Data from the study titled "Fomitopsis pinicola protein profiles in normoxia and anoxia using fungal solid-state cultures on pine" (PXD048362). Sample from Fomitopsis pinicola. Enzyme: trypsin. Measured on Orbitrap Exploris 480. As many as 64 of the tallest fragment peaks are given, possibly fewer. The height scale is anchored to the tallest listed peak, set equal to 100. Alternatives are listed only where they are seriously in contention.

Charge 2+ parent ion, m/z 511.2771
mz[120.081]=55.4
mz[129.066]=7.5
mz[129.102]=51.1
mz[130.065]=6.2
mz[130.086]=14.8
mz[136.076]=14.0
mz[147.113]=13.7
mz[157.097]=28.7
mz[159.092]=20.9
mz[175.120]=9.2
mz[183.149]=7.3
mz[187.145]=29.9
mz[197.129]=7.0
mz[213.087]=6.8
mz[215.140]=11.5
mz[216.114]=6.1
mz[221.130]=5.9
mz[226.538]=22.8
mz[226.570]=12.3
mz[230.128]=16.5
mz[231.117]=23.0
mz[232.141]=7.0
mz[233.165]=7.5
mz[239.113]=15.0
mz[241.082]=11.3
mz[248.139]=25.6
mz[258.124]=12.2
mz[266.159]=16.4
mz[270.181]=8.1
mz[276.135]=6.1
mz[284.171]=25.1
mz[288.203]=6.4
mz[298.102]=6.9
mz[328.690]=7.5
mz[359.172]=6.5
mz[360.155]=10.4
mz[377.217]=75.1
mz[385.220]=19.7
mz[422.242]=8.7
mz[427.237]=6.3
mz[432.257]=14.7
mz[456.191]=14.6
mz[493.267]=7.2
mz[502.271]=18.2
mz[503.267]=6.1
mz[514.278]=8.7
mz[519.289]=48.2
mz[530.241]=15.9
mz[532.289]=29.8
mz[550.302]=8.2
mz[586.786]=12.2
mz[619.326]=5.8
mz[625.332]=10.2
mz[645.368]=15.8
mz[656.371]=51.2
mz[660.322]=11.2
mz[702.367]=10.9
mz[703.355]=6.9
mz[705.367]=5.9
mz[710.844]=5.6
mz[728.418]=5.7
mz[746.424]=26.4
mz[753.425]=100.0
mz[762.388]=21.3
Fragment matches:
y1 +K: 147.11
y2 +H: 284.17
y3 +T: 385.22
y4 +F: 532.29
y5 +L: 645.37
y6 +T: 746.42
b2 +QF: 276.14
y1-H2O: 129.10
y1-NH3: 130.09
y2-H2O: 266.16
y4-H2O: 514.28
y6-H2O: 728.42
b2-H2O: 258.12
b3-H2O: 359.17
b3-NH3: 360.16
b5-H2O: 619.33
a2: 248.14
parent-H2O^2: 502.27
Imm-F: 120.08
Candidates, best first:
  QFTLFTHK (very high)
Chemical formula: C49H72N12O12
Calculated monoisotopic mass: 1020.5393 Da
Share of listed intensity explained: 33%
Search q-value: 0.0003
Precursor neutral mass: 1020.540 Da
Order not shown by the fragments: Q1-F2